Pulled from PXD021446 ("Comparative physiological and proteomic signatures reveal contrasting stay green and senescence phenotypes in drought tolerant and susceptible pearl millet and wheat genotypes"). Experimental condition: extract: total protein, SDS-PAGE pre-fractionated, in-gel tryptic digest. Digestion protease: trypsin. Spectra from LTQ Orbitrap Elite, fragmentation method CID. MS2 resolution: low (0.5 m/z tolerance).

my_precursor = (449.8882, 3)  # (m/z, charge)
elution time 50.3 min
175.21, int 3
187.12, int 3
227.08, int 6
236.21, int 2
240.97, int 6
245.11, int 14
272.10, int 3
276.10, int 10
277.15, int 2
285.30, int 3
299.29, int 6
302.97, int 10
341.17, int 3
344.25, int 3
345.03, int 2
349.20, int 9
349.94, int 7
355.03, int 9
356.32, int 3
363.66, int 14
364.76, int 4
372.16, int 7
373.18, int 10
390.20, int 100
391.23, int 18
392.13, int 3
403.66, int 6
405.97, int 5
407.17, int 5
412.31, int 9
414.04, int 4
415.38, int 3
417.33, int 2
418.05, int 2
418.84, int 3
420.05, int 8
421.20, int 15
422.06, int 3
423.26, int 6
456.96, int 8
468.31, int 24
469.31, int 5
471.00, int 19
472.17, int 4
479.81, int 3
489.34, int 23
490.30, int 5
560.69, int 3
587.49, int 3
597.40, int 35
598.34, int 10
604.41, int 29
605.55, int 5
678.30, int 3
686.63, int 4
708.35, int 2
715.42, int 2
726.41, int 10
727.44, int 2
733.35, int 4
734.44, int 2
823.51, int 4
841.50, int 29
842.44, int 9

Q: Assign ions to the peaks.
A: y1 +R (175.21) | y2 +T (276.10) | y3 +N (390.20) | y4 +V (489.34) | y4++ (245.11) | y5 +D (604.41) | y5++ (302.97) | y6 +E (733.35) | b3-H2O (355.03) | b4-H2O (468.31) | b5-H2O (597.40) | b6-H2O (726.41) | b6-H2O++ (363.66) | b7-H2O++ (421.20) | y3 M+1 (391.23) | y4 M+1 (490.30) | b5-H2O M+1 (598.34) | y5 M+1 (605.55) | b6-H2O M+1 (727.44) | y6 M+1 (734.44)

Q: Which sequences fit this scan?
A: ESRLEEDVNTR
Est. probability: 99%

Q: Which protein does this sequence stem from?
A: Uncharacterized protein (CFC21_049323, A0A9R1G2G6, Triticum aestivum), residues 62 to 72.